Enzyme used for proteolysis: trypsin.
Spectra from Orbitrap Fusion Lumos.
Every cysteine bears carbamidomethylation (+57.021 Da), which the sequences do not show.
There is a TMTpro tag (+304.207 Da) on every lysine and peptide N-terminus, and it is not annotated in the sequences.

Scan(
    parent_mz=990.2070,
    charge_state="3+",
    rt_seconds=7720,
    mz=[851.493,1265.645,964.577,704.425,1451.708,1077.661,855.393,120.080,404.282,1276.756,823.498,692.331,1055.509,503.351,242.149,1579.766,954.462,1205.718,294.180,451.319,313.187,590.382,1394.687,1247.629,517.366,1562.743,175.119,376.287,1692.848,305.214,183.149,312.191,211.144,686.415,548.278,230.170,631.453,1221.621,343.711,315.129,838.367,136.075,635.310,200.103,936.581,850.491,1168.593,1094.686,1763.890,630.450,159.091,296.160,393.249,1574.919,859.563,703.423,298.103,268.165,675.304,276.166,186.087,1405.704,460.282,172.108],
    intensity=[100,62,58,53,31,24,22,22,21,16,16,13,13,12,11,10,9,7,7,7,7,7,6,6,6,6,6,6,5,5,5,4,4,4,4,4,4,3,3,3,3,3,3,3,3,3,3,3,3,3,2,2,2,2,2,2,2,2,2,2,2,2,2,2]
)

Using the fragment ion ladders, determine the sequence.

The neutral mass is 2967.599 Da for the 3+ precursor at m/z 990.2070.

y series, C-terminal residue first, counted from water plus a proton (19.018):
y1 175.119: +156.101 = R
y2 276.166: +101.047 = T
y? 548.278: +272.112 = an unresolved gap
y? 635.310: +87.032 = S
y? 692.331: +57.021 = G
y? 855.393: +163.062 = Y
y? 954.462: +99.069 = V
y? 1055.509: +101.047 = T
y? 1168.593: +113.084 = L/I
y? 1265.645: +97.052 = P
y? 1394.687: +129.042 = E
y? 1451.708: +57.021 = G
y? 1579.766: +128.058 = Q
y? 1692.848: +113.082 = L/I
y? 1763.890: +71.042 = A
MH+ - last y ion: 1204.72 = an unresolved gap

The b series is read from the N-terminus and starts from a proton (1.007):
b1 404.282: +403.275 = V with the terminal +304.21
b2 503.351: +99.069 = V
b3 590.382: +87.031 = S
b4 704.425: +114.043 = N
b5 851.493: +147.068 = F
b6 964.577: +113.084 = L/I
b7 1077.661: +113.084 = L/I
b8 1205.718: +128.057 = Q
b9 1276.756: +71.038 = A
b? 1574.919: +298.163 = an unresolved gap

From these steps alone: VVSNFLLQALQGEPLTVYGS[272.112]TR. Any L could be I.

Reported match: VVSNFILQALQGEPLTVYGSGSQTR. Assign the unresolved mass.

272.112: GSQ, 272.112 by calculation
Its calculated mass is 2967.599 Da, and the precursor gives 2967.599.

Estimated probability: 99%
Fragment assignments:
- imm. F, 120.080
- imm. Y, 136.075
- QA-CO internal, 172.108
- y1, 175.119
- PL-CO internal, 183.149
- QG internal, 186.087
- QA internal, 200.103
- PL internal, 211.144
- LQ internal, 242.149
- y2, 276.166
- PLT-H2O internal, 294.180
- cleaved tag, 305.214
- PLT internal, 312.191
- LQA internal, 313.187
- QGE internal, 315.129
- a1, 376.287
- b1, 404.282
- b2, 503.351
- y5, 548.278
- b3, 590.382
- y6, 635.310
- y7-NH3, 675.304
- b4-H2O, 686.415
- y7, 692.331
- b4, 704.425
- a5, 823.498
- y8-NH3, 838.367
- b5, 851.493
- y8, 855.393
- a6, 936.581
- y9, 954.462
- b6, 964.577
- y10, 1055.509
- b7, 1077.661
- y11, 1168.593
- b8, 1205.718
- y12-H2O, 1247.629
- y12, 1265.645
- b9, 1276.756
- y13, 1394.687
- y14, 1451.708
- y15-NH3, 1562.743
- b12, 1574.919
- y15, 1579.766
- y16, 1692.848
- y17, 1763.890